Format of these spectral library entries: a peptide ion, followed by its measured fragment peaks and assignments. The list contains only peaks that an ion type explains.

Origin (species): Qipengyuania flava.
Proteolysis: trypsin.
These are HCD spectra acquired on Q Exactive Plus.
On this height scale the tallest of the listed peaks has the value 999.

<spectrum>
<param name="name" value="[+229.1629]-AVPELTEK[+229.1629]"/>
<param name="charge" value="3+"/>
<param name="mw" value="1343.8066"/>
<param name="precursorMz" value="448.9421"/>
<mz>102.0549 169.1326 197.1287 199.1073 227.1020 230.1692 244.1569 273.2113 301.2064 372.2783 376.2754 400.2748 487.3076 505.3166 598.3749 606.3661 626.3695 719.4439 739.4520</mz>
<intensity>30 30 31 25 47 258 87 48 309 131 630 999 93 512 184 478 839 77 125</intensity>
<ion>"imm(E)" "internal-VP-CO" "internal-VP" "internal-PE-CO" "internal-PE" "tag ion" "y2-H2O(2+)" "a1" "b1" "a2" "y1" "b2" "y2-H2O" "y2" "a4" "y3" "b4" "y4" "b5"</ion>
</spectrum>
Posterior probability: 99%

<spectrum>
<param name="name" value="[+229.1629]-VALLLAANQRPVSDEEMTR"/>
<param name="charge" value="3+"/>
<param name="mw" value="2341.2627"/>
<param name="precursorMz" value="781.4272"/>
<mz>104.0529 112.0870 158.0920 175.1184 230.1695 259.1386 298.2116 301.2431 329.2379 390.1797 400.2736 407.2051 513.3583 536.2462 626.4438 640.4045 665.2902 739.5271 766.8631 775.4263 802.3807 810.5582 839.4952 858.9238 867.3456 881.5978 904.0107 915.4651 968.5355 972.0082 1007.5180 1034.0645 1063.4645 1084.5697 1202.5558</mz>
<intensity>109 110 141 713 999 201 75 382 562 95 401 237 455 245 682 356 855 369 70 210 114 278 591 144 118 157 213 265 325 176 509 121 766 138 96</intensity>
<ion>"imm(M)" "imm(R-NH3)" "y1-NH3" "y1" "tag ion" "y2-NH3" "internal-ALL" "a1" "b1" "y3-NH3" "b2" "y3" "b3" "y4" "b4" "b10(2+)" "y5" "b5" "y13(2+)" "precursor-H2O(3+)" "y14(2+)" "b6" "b14(2+)" "y15(2+)" "y7" "b7" "b15(2+)" "y16(2+)" "b16(2+)" "y17(2+)" "y18(2+)" "b17(2+)" "y9" "b18(2+)" "y10-NH3"</ion>
</spectrum>
Posterior probability: 99%

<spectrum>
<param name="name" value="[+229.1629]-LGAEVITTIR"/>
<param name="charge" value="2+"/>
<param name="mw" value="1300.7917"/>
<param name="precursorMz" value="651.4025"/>
<mz>102.0552 112.0868 158.0923 175.1186 230.1696 271.1759 288.2035 315.2583 343.2527 372.2260 400.2754 443.3191 471.3111 490.3003 600.3544 642.3984 642.8934 671.4324 699.4236 702.4508 812.5081 902.5283 913.5450 959.5504 996.5867</mz>
<intensity>42 48 85 638 999 98 43 212 215 47 86 39 104 110 326 89 94 38 448 143 242 75 122 371 109</intensity>
<ion>"imm(E)" "imm(R-NH3)" "y1-NH3" "y1" "tag ion" "y2-NH3" "y2" "a1" "b1" "y3-NH3" "b2" "a3" "b3" "y4" "b4" "precursor-H2O(2+)" "precursor-NH3(2+)" "a5" "b5" "y6" "b6" "y8" "b7" "y9" "b8-H2O"</ion>
</spectrum>
Posterior probability: 99%